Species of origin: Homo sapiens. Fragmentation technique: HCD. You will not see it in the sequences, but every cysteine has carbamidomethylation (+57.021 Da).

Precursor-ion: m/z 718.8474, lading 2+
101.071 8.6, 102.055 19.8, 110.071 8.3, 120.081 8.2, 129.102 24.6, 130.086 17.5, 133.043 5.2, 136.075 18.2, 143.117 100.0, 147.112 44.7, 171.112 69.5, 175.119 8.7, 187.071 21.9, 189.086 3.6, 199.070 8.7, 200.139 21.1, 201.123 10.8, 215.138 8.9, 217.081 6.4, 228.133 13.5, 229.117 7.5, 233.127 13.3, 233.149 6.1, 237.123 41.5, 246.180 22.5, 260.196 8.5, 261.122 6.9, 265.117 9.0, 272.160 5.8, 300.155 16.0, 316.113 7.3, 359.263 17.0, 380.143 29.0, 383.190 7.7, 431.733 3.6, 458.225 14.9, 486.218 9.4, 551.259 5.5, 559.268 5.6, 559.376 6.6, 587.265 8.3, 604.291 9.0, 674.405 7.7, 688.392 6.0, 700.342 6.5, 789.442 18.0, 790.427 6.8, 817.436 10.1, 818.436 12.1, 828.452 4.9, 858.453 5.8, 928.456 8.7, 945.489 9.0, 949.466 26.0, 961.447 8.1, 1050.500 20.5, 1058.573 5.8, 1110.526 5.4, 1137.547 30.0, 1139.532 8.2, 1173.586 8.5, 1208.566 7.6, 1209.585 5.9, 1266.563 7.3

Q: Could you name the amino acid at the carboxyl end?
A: K, lysine.

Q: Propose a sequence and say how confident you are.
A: {"GLESTCDDSIIVK": "99%"}

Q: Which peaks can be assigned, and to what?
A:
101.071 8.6 unknown, 102.055 19.8 immonium E, 110.071 8.3 unknown, 120.081 8.2 unknown, 129.102 24.6 y1-18, 130.086 17.5 y1-17, 133.043 5.2 immonium C(cam), 136.075 18.2 unknown, 143.117 100.0 a2, 147.112 44.7 y1, 171.112 69.5 b2, 175.119 8.7 unknown, 187.071 21.9 unknown, 189.086 3.6 ST internal, 199.070 8.7 ES-18 internal, 200.139 21.1 unknown, 201.123 10.8 SI internal, 215.138 8.9 unknown, 217.081 6.4 ES internal, 228.133 13.5 unknown, 229.117 7.5 unknown, 233.127 13.3 unknown, 233.149 6.1 unknown, 237.123 41.5 unknown, 246.180 22.5 y2, 260.196 8.5 unknown, 261.122 6.9 unknown, 265.117 9.0 unknown, 272.160 5.8 a3, 300.155 16.0 b3, 316.113 7.3 unknown, 359.263 17.0 y3, 380.143 29.0 unknown, 383.190 7.7 unknown, 431.733 3.6 unknown, 458.225 14.9 unknown, 486.218 9.4 unknown, 551.259 5.5 unknown, 559.268 5.6 unknown, 559.376 6.6 y5, 587.265 8.3 unknown, 604.291 9.0 unknown, 674.405 7.7 y6, 688.392 6.0 unknown, 700.342 6.5 unknown, 789.442 18.0 y7, 790.427 6.8 unknown, 817.436 10.1 unknown, 818.436 12.1 unknown, 828.452 4.9 unknown, 858.453 5.8 unknown, 928.456 8.7 unknown, 945.489 9.0 unknown, 949.466 26.0 y8, 961.447 8.1 unknown, 1050.500 20.5 y9, 1058.573 5.8 unknown, 1110.526 5.4 unknown, 1137.547 30.0 y10, 1139.532 8.2 unknown, 1173.586 8.5 unknown, 1208.566 7.6 unknown, 1209.585 5.9 unknown, 1266.563 7.3 y11

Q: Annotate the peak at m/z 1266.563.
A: m/z 1266.563 is assigned as y11, that is, the last 11 residues (ESTCDDSIIVK), charge 1+.

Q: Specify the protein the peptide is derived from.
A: Hexokinase-2 (HK2, P52789), residues 808 to 820.

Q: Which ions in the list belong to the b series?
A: b2 and b3.